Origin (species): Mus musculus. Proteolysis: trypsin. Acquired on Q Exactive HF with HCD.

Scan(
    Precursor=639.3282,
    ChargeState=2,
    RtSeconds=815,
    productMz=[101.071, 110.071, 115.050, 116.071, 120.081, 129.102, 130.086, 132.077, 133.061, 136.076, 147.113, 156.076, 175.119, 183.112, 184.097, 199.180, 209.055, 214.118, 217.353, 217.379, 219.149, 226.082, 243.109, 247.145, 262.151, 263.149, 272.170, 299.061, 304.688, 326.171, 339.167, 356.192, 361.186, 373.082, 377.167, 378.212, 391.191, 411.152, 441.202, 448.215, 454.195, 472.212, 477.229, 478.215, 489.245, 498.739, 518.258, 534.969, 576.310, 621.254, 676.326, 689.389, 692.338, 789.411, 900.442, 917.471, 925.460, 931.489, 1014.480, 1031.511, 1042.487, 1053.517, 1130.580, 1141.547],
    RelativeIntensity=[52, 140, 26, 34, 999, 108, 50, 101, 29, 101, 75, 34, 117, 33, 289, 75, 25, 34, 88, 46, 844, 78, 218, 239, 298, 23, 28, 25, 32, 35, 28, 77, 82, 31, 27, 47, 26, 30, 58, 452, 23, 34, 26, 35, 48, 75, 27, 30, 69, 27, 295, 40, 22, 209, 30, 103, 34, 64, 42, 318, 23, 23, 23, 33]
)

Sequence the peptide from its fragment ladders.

Precursor record: m/z 639.3282 | charge 2+ | neutral mass 1276.642 Da.

Reading from the C-terminal end, the y series starts at water plus a proton (19.018):
y1 175.119: +156.101 = R
y2 262.151: +87.032 = S
y3 391.191: +129.040 = E
y4 448.215: +57.024 = G
y(n) 676.326: +228.111 = tentatively D + L/I, or E + V, or M + P, order unknown
y(n) 789.411: +113.085 = L/I
y(n) 917.471: +128.060 = Q
y(n) 1031.511: +114.040 = N
y(n) 1130.580: +99.069 = V
Gap between the last y ion and the whole peptide (MH+): 147.07 = F

b series, reading in from the N-terminus, initial value a proton (1.007):
b2 247.145: +246.138 = tentatively F + V, order unknown
b3 361.186: +114.041 = N
b4 489.245: +128.059 = Q

Result: FVNQL<228.111>GESR, incomplete where a mass is shown. Any L could be I.

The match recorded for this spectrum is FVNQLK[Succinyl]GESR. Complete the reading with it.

- K[Succinyl]: calculated 228.111, observed 228.111
The whole peptide comes to 1276.641 Da, against 1276.642 measured.

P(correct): 99%
Ions assigned:
y1	175.119
y2	262.151
y3	391.191
y4	448.215
y5	676.326
y6	789.411
y7	917.471
y8	1031.511
y9	1130.580
b2	247.145
b3	361.186
b4	489.245
y7-17	900.442
y8-17	1014.480
a2	219.149
internal-VN	214.118
internal-NQ	243.109
internal-NQL	356.192
imm. Q	101.071
imm. F	120.081